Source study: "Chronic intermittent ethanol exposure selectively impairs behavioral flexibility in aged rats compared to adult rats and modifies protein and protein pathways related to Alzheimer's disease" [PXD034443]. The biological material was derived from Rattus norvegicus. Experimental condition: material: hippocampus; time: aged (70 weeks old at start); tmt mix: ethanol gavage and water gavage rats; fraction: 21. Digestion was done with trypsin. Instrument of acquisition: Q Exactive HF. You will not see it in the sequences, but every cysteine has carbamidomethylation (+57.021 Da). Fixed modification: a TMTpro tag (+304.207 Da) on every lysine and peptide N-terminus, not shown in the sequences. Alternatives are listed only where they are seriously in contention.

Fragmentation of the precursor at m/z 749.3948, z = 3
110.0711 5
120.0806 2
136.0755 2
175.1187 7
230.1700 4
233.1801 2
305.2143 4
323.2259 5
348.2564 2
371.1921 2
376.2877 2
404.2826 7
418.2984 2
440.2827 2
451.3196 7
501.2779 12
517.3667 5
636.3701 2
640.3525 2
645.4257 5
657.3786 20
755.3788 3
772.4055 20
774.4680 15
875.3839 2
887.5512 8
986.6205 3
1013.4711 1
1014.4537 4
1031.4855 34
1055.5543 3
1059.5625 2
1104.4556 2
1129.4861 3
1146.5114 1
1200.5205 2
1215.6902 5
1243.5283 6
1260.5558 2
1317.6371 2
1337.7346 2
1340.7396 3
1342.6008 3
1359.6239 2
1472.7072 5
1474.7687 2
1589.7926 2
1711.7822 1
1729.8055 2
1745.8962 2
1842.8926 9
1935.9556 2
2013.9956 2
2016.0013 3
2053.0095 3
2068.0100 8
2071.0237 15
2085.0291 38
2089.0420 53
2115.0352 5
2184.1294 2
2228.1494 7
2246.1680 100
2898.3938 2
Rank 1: VLQELVNDGSDDRPAGTR
Probability correct: 99%
Mods: only the fixed ones
Molecular formula: C87[13C]7H157N27[15N]2O34
Calculated mass: 2245.1623 Da
Cleavages seen: 12 of 17
Marked peaks:
110.0711 5 ?
120.0806 2 ?
136.0755 2 ?
175.1187 7 y_1
230.1700 4 ?
233.1801 2 ?
305.2143 4 cleaved tag
323.2259 5 ?
348.2564 2 ?
371.1921 2 internal LQE
376.2877 2 a_1
404.2826 7 b_1
418.2984 2 ?
440.2827 2 ?
451.3196 7 ?
501.2779 12 y_5
517.3667 5 b_2
636.3701 2 ?
640.3525 2 y_6-NH3
645.4257 5 b_3
657.3786 20 y_6
755.3788 3 y_7-NH3
772.4055 20 y_7
774.4680 15 b_4
875.3839 2 ?
887.5512 8 b_5
986.6205 3 b_6
1013.4711 1 y_10-H2O
1014.4537 4 y_10-NH3
1031.4855 34 y_10
1055.5543 3 ?
1059.5625 2 ?
1104.4556 2 ?
1129.4861 3 y_11-NH3
1146.5114 1 y_11
1200.5205 2 ?
1215.6902 5 b_8
1243.5283 6 y_12-NH3
1260.5558 2 y_12
1317.6371 2 ?
1337.7346 2 ?
1340.7396 3 ?
1342.6008 3 y_13-NH3
1359.6239 2 y_13
1472.7072 5 y_14
1474.7687 2 b_11
1589.7926 2 b_12
1711.7822 1 ?
1729.8055 2 y_16
1745.8962 2 b_13
1842.8926 9 y_17
1935.9556 2 ?
2013.9956 2 ?
2016.0013 3 ?
2053.0095 3 ?
2068.0100 8 ?
2071.0237 15 ?
2085.0291 38 ?
2089.0420 53 ?
2115.0352 5 ?
2184.1294 2 ?
2228.1494 7 ?
2246.1680 100 parent
2898.3938 2 ?